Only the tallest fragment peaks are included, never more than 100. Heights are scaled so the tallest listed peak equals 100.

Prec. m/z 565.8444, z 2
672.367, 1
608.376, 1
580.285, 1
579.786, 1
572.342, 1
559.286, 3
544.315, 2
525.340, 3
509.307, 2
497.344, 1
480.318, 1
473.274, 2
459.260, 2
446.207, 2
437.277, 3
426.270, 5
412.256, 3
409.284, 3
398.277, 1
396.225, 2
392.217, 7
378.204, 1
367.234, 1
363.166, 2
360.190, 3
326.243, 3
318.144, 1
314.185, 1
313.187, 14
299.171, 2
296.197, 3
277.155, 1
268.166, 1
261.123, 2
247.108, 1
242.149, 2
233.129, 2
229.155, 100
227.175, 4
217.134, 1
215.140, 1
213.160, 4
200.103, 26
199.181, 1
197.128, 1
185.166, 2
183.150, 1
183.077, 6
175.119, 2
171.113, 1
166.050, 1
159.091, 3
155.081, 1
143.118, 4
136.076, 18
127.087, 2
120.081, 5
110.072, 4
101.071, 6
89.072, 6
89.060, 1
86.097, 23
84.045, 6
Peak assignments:
84.045,immonium Q-NH3
86.097,immonium L/I
101.071,immonium Q
136.076,immonium Y
183.077,b2-NH3
185.166,int. LV-CO
197.128,int. LT-H2O
199.181,int. IL-CO
200.103,b2
213.160,int. LV
215.140,int. LT
227.175,int. IL
229.155,y2
233.129,int. YP-CO
242.149,int. QI
261.123,int. YP
313.187,b3
326.243,int. ILV
360.190,int. LTY-H2O
378.204,int. LTY
392.217,y3
398.277,a4
426.270,b4
497.344,a5
525.340,b5
Matches:
- AQILVLTYPL, 0.99
PTMs: none
Theoretical neutral mass: 1129.6747 Da
Intensity explained: 75%
Bond coverage: 6 of 9
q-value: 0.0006
Order not fixed by the main ion series: A1-Q2, L6-T7, P9-L10

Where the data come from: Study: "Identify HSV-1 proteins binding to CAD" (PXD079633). Organism: Homo sapiens. Sample conditions: strain: HEK293T; material: cell lysate; genotype: overexpression of Flag-tagged CAD; treatment: HSV-1 infection. Digestion enzyme: trypsin. MS2 spectra: HCD, acquired on Q Exactive.